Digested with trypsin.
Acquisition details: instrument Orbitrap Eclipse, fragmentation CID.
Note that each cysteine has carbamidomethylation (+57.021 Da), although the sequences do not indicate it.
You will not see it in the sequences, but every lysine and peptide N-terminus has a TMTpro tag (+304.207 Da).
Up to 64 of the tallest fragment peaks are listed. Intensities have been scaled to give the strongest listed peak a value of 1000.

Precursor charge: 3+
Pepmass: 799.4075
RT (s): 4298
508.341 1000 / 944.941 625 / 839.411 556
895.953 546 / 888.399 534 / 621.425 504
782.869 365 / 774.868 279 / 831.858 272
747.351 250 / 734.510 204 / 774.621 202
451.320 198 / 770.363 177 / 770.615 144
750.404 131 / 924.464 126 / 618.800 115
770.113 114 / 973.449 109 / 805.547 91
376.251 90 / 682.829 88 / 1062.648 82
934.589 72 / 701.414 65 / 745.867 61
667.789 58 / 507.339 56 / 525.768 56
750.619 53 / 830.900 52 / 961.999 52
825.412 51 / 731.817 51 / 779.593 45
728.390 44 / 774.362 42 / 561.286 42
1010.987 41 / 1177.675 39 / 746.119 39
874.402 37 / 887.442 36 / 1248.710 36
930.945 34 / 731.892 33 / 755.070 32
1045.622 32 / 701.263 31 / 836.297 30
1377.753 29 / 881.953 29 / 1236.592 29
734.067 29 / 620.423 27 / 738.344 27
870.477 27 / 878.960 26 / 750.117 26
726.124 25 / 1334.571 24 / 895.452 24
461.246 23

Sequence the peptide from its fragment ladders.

Precursor m/z = 799.4075, charge = 3+, neutral mass = 2395.201 Da.

The y series is read from the C-terminus and starts from water plus a proton (19.018):
y1 451.320: +432.302 = K(+304.21)
y2 508.341: +57.021 = G
y3 621.425: +113.084 = L/I
y4 734.510: +113.085 = L/I
y5 805.547: +71.037 = A
y6 934.589: +129.042 = E
y7 1062.648: +128.059 = Q
y8 1177.675: +115.027 = D
y9 1248.710: +71.035 = A
y10 1377.753: +129.043 = E
From: last y ion; to: whole peptide (MH+); difference: 1018.45 = an open gap

Stepping through the b ions from the N-terminus, beginning from a proton (1.007):
b1 376.251: +375.244 = A with the terminal +304.21
b? 1334.571: +958.320 = an open gap

The complement of y 1377.753 lies 643.21 from b 376.251: an open gap

Partial sequence: A(643.21 Da)EADQEALLGK. I and L are not distinguished.

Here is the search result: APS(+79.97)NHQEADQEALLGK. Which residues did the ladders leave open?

643.21: PS(+79.97)NHQ, 643.212 by calculation
Peptide mass: 2395.203 Da (calculated).

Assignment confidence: 0.99
Ion assignments: 376.25 -> b1 | 451.32 -> y1 | 461.25 -> b6-H3PO4^2 | 508.34 -> y2 | 525.77 -> b7-H3PO4^2 | 561.29 -> b8-H3PO4^2 | 618.80 -> b9-H3PO4^2 | 621.43 -> y3 | 667.79 -> b9^2 | 682.83 -> b10-H3PO4^2 | 731.82 -> b10^2 | 734.51 -> y4 | 747.35 -> b11-H3PO4^2 | 782.87 -> b12-H3PO4^2 | 805.55 -> y5 | 831.86 -> b12^2 | 839.41 -> b13-H3PO4^2 | 878.96 -> y13^2 | 888.40 -> b13^2 | 895.95 -> b14-H3PO4^2 | 924.46 -> b15-H3PO4^2 | 934.59 -> y6 | 944.94 -> b14^2 | 962.00 -> y15-H3PO4^2 | 973.45 -> b15^2 | 1010.99 -> y15^2 | 1045.62 -> y7-NH3 | 1062.65 -> y7 | 1177.68 -> y8 | 1236.59 -> b9-H3PO4 | 1248.71 -> y9 | 1334.57 -> b9 | 1377.75 -> y10